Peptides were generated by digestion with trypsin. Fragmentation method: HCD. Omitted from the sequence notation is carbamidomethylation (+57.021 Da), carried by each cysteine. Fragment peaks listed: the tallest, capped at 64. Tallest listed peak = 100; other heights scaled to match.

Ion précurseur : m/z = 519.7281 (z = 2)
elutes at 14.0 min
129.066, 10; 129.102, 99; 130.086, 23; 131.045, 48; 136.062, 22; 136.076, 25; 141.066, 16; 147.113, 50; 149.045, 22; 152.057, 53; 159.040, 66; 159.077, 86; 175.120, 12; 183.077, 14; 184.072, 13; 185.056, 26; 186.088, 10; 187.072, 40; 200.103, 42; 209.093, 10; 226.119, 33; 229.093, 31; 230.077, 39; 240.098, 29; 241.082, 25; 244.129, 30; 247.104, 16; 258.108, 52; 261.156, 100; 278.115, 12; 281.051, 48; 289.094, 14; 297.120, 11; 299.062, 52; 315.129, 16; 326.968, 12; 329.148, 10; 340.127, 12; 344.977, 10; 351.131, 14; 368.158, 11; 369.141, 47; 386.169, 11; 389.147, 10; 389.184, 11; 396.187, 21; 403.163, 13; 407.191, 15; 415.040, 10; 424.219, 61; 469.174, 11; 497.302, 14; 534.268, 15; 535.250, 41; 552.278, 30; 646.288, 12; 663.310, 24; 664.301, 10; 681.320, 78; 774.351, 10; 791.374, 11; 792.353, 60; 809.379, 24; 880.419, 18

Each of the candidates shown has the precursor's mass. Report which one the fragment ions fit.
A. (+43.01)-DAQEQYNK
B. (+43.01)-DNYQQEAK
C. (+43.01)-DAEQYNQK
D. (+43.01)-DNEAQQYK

(+43.01)-DAQEQYNK (A). Matches (b and y ions) = 9 for A, 3 for B, 6 for C and 3 for D.

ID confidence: 99%
Peak annotations:
129.102 → y1-18
130.086 → y1-17
131.045 → a1
136.076 → immonium Y
147.113 → y1
159.040 → b1
200.103 → int AQ
230.077 → b2
240.098 → int QE-18
244.129 → y2-17
258.108 → int QE
261.156 → y2
278.115 → int YN
329.148 → int AQE
340.127 → b3-18
368.158 → int QEQ-18
386.169 → int QEQ
396.187 → y6-18^2
407.191 → y3-17
424.219 → y3
534.268 → y4-18
535.250 → y4-17
552.278 → y4
663.310 → y5-18
664.301 → y5-17
681.320 → y5
791.374 → y6-18
792.353 → y6-17
809.379 → y6
880.419 → y7